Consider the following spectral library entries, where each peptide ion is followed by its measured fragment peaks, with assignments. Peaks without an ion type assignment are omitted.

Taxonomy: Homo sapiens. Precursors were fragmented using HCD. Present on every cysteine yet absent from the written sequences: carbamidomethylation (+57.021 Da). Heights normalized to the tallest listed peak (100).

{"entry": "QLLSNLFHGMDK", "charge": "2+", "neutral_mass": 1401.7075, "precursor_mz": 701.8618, "msms": [[101.071, 22, "a1"], [110.072, 56, "Imm-H"], [120.081, 28, "Imm-F"], [129.102, 31, "y1-H2O"], [130.086, 19, "y1-NH3"], [147.113, 34, "y1"], [173.128, 10, "internal LS-CO"], [201.124, 13, "internal LS"], [202.082, 11, "internal SN"], [214.155, 100, "a2"], [224.139, 44, "b2-H2O"], [225.123, 12, "b2-NH3"], [242.150, 56, "b2"], [262.140, 28, "y2"], [315.166, 17, "internal LSN"], [337.224, 14, "b3-H2O"], [338.207, 25, "b3-NH3"], [355.233, 21, "b3"], [393.181, 10, "y3"], [441.153, 12, "internal HGMD"], [450.201, 58, "y4"], [496.770, 11, "b9-H2O 2+"], [569.251, 11, "y5-H2O"], [587.260, 57, "y5"], [619.805, 9, "b11-H2O 2+"], [620.304, 10, "b11-H2O 2+ M+1"], [651.379, 10, "b6-H2O"], [652.368, 18, "b6-NH3"], [692.856, 39, "precursor-H2O 2+"], [693.356, 48, "precursor-H2O 2+ M+1"], [734.330, 40, "y6"], [847.417, 20, "y7"], [961.455, 21, "y8"], [1031.464, 9, "y9-NH3"], [1048.489, 51, "y9"], [1161.572, 46, "y10"]]}
Certainty: 99%

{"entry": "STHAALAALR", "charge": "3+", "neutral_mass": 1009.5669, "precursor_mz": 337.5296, "msms": [[110.072, 16, "Imm-H"], [115.087, 10, "internal AA-CO"], [143.082, 8, "internal AA"], [157.134, 13, "internal AL-CO"], [158.092, 11, "y1-NH3"], [175.119, 65, "y1"], [180.124, 4, "y3 2+"], [185.128, 8, "internal AL"], [209.104, 11, "internal HA"], [215.642, 3, "y4 2+"], [239.114, 6, "internal TH"], [256.165, 3, "internal AAL"], [271.176, 16, "y2-NH3"], [280.140, 7, "internal HAA"], [288.203, 56, "y2"], [308.136, 6, "b3-H2O"], [310.150, 5, "internal THA"], [326.145, 15, "b3"], [342.213, 7, "y3-NH3"], [359.240, 97, "y3"], [369.188, 6, "a4"], [379.173, 5, "b4-H2O"], [393.224, 4, "internal HAAL"], [397.183, 32, "b4"], [413.250, 7, "y4-NH3"], [430.277, 100, "y4"], [440.224, 9, "a5"], [450.208, 13, "b5-H2O"], [468.220, 45, "b5"], [543.361, 7, "y5"], [553.308, 3, "a6"], [563.292, 4, "b6-H2O"], [581.304, 12, "b6"], [652.343, 3, "b7"], [685.434, 4, "y7"]]}
Certainty: 99%